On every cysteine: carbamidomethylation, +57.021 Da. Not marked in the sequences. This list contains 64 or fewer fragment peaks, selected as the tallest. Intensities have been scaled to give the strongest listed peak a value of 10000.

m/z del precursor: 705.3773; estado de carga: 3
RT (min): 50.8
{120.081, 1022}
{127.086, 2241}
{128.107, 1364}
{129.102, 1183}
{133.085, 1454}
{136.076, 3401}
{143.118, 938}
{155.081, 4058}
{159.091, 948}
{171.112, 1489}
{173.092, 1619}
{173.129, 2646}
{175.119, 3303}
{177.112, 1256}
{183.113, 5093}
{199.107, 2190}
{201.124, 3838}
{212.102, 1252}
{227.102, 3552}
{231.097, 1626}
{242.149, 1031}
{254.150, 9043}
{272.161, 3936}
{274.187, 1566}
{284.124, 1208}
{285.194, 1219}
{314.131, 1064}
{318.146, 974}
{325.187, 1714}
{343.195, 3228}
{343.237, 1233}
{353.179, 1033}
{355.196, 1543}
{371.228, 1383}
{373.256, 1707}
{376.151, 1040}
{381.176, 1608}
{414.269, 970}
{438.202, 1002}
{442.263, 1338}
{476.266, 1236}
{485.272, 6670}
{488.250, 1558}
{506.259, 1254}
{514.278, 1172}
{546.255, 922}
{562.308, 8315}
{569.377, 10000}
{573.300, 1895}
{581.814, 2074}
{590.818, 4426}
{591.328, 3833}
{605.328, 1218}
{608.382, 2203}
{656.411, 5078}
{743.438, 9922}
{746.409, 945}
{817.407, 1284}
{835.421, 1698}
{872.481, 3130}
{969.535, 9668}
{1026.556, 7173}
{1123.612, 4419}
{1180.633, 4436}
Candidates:
#1 VTAVAYTEVGPGPESSPVVVR	99%
PTMs: none
Molecular formula: C94H152N24O31
Precursor error: +2.1 ppm
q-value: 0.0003
Observed mass: 2113.110 Da
Residues whose order the peaks leave open: V1-T2, T7-E8, P17-V18
Peaks accounted for: int. GP-CO at 127.09, immonium Y at 136.08, int. AV-CO at 143.12, int. GP at 155.08, int. AV at 171.11, int. TA at 173.09, a2 at 173.13, y1 at 175.12, b2-H2O at 183.11, int. PE-CO at 199.11, b2 at 201.12, int. GPG at 212.10, int. PE at 227.10, int. TE at 231.10, int. AVA at 242.15, b3-H2O at 254.15, b3 at 272.16, y2 at 274.19, int. GPE at 284.12, y5^2+ at 285.19, int. TAVA at 343.20, b4 at 371.23, y3 at 373.26, int. PGPE at 381.18, a5 at 414.27, b5 at 442.26, y9-H2O^2+ at 476.27, y9^2+ at 485.27, y11^2+ at 562.31, y5 at 569.38, y12-H2O^2+ at 581.81, y12^2+ at 590.82, b6 at 605.33, y6 at 656.41, y7 at 743.44, b8-H2O at 817.41, b8 at 835.42, y8 at 872.48, y9 at 969.54, y10 at 1026.56, y11 at 1123.61, y12 at 1180.63

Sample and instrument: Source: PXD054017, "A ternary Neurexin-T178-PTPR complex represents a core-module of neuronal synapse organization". The study's record names Mus musculus and Rattus norvegicus. Proteins were cut into peptides with trypsin.